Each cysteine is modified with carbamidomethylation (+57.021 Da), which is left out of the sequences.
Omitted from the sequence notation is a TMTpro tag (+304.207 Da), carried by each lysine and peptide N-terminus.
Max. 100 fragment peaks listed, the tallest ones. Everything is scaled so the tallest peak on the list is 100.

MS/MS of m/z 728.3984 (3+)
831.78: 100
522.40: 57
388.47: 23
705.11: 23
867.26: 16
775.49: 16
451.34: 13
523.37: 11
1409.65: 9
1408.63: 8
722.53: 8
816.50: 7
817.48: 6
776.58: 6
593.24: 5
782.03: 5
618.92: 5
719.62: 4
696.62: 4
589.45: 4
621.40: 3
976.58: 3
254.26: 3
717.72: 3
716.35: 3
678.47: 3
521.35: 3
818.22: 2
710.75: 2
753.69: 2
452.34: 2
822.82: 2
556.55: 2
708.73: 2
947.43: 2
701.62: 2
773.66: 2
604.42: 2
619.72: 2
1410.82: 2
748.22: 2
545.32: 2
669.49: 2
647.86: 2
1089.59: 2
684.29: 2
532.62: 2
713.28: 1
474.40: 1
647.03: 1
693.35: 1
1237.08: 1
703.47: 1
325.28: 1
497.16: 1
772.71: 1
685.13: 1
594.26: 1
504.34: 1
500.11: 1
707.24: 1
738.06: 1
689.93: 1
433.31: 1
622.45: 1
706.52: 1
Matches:
#1 GNINICLM(ox)GDPGVAK (99%)
Modifications: oxidation on M8 | Chemical formula: C81[13C]14H161N21[15N]4O28S2 | Calculated monoisotopic mass: 2182.1735 Da | Precursor error: -0.1 ppm | Cleavages seen: 10 of 14 | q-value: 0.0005
Annotation: 388.47 y5++, 451.34 y1+, 452.34 y1+ M+1, 522.40 y2+, 523.37 y2+ M+1, 589.45 b3+, 618.92 b8++, 621.40 y3+, 622.45 y3+ M+1, 678.47 y4+, 705.11 b10++, 722.53 p-H2O+++, 775.49 y5+, 776.58 y5+ M+1, 782.03 b12++, 816.50 b5+, 831.78 b13++, 867.26 b14++, 947.43 y7+, 976.58 b6+, 1089.59 b7+, 1408.63 b10+

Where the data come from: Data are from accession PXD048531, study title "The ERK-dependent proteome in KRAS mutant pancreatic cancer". Sample organism: Homo sapiens. The study maps ERK-dependent protein and phosphosite changes in KRAS mutant pancreatic cancer cell lines treated with the selective ERK1/2 inhibitor SCH772984 or DMSO for 1 and 24 h. Each cell line forms one TMTpro 16-plex set (quadruplicates per condition and time), fractionated by high-pH reversed phase and analysed for global proteome and Fe-NTA/TiO2-enriched phosphoproteome. The sample: material: cultured cells; health: pancreatic ductal adenocarcinoma (KRAS mutant); extract: total peptides (global proteome); multiplexed conditions: SCH772984 1 uM vs vehicle (DMSO), 1 h and 24 h; fraction: 15. The digestion used trypsin. Mass spectrometer Orbitrap Fusion Lumos, fragmentation CID. Fragments were measured at unit resolution, so match them within 0.5 m/z.